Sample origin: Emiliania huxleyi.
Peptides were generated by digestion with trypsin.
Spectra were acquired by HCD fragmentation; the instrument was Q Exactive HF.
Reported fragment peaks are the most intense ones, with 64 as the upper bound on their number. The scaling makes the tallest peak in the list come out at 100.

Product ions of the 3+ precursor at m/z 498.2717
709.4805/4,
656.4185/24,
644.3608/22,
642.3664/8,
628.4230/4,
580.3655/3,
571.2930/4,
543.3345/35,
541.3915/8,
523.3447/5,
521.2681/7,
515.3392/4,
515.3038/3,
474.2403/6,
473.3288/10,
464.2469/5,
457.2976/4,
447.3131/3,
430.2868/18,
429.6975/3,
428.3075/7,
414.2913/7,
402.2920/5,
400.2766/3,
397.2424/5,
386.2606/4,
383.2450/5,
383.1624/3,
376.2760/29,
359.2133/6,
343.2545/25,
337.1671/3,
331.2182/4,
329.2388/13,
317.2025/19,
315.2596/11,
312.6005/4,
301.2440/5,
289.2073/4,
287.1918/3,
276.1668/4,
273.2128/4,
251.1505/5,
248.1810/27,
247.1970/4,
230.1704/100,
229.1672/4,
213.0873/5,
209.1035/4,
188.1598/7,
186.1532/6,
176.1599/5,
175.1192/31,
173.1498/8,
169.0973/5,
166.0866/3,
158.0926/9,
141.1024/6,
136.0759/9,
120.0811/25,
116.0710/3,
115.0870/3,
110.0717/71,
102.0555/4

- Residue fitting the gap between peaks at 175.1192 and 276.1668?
  Observed 101.0476, residue mass 101.0477, matched to threonine (T).

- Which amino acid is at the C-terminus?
  R = arginine.

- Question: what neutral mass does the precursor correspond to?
  1491.793 Da; that is (m/z − 1.00728) times 3.

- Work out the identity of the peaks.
  158.09 is y1-NH3, 175.12 is y1, 230.17 is whole tag, 276.17 is y2, 315.26 is a1, 343.25 is b1, 464.25 is y4, 521.27 is y5, 644.36 is b3

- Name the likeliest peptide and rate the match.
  {"(+229.16)-LWDLNTGSTTR": "high"}

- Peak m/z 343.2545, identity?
  You are looking at b1 at m/z 343.2545, which corresponds to the first residue (L), charge 1+.

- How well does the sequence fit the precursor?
  The expected m/z is 498.2701, making the error +3.2 ppm.

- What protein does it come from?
  Receptor of activated protein kinase C (EHUX00137_LOCUS44267, R1BX73), residues 86 to 96.

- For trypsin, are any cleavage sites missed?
  No site was missed.